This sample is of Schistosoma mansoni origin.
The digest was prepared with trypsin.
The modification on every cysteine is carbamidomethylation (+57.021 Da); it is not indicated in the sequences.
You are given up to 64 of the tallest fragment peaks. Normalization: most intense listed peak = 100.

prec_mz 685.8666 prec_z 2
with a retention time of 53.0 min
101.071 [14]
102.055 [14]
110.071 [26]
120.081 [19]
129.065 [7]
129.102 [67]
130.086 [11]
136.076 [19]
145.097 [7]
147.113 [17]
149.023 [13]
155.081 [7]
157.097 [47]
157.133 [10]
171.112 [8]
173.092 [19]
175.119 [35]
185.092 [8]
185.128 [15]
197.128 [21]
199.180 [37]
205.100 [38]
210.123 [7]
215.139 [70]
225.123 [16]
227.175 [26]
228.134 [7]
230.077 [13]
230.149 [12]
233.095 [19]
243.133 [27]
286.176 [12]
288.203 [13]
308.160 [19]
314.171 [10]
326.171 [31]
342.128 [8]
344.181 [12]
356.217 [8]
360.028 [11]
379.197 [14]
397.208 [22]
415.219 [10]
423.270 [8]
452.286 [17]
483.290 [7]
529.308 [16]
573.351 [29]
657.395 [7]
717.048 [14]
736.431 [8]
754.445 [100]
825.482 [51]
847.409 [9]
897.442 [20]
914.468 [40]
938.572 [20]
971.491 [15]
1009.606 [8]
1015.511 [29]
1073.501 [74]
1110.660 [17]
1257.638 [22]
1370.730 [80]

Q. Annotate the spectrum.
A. 175.119: y1 | 573.351: y4 | 914.468: y7 | 1015.511: y8 | 1257.638: y10 | 227.175: b2 | 356.217: b3 | 897.442: y7-NH3 | 199.180: a2 | 1370.730: precursor | 102.055: immonium E

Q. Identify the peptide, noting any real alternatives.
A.
1. ILETPEDIRER (99%)